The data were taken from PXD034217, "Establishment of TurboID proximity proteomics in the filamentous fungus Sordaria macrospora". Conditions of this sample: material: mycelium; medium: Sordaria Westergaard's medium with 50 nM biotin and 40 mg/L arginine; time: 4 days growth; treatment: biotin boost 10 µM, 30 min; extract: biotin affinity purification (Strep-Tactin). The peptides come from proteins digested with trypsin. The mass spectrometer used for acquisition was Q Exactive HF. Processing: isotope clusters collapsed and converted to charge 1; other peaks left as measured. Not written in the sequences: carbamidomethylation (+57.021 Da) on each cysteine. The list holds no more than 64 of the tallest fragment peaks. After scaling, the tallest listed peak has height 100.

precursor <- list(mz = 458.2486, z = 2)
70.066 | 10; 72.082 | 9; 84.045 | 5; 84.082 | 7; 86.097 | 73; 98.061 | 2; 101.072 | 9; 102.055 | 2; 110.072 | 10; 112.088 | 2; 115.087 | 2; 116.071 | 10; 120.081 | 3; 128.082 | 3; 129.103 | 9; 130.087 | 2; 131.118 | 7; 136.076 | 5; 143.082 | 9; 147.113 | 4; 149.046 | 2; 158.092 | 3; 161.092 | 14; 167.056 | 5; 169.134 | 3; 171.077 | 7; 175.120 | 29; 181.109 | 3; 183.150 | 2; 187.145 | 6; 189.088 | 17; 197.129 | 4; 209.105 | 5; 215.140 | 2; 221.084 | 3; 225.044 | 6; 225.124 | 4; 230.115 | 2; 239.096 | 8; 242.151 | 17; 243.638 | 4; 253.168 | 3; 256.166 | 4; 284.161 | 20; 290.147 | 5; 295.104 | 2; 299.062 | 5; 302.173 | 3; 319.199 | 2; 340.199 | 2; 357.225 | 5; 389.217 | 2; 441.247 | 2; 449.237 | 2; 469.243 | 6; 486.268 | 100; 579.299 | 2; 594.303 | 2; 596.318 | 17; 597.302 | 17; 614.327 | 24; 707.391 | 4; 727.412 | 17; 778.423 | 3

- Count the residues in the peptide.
  A total of 8 residues.

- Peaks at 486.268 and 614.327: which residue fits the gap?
  The observed gap, 128.059, agrees with the residue mass of glutamine (Q), 128.059.

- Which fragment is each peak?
  * 175.120 = y1
* 290.147 = y2
* 389.217 = y3
* 486.268 = y4
* 243.638 = y4^2+
* 614.327 = y5
* 727.412 = y6
* 189.088 = b2
* 302.173 = b3
* 158.092 = y1-NH3
* 469.243 = y4-NH3
* 596.318 = y5-H2O
* 597.302 = y5-NH3
* 171.077 = b2-H2O
* 284.161 = b3-H2O
* 161.092 = a2
* 169.134 = PV-CO internal
* 187.145 = TI-CO internal
* 197.129 = PV internal
* 215.140 = TI internal
* 242.151 = IQ internal
* 70.066 = Imm-P
* 72.082 = Imm-V
* 84.045 = Imm-Q-NH3
* 86.097 = Imm-L/I
* 101.072 = Imm-Q
* 112.088 = Imm-R-NH3

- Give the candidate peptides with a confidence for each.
  1. STIQPVDR (99%)

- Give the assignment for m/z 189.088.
  The ion b2 gives the peak at m/z 189.088; it corresponds to the first 2 residues (ST), charge 1+.

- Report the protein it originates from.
  Heat shock protein 70 (SMACR_08900, A0A8S8ZGZ7), residues 310 to 317.

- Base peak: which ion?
  Ion y4 is the peak at m/z 486.268: the last 4 residues (PVDR), charge 1+.

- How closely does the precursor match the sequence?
  Referenced to the computed m/z of 458.2483, the error is +0.5 ppm.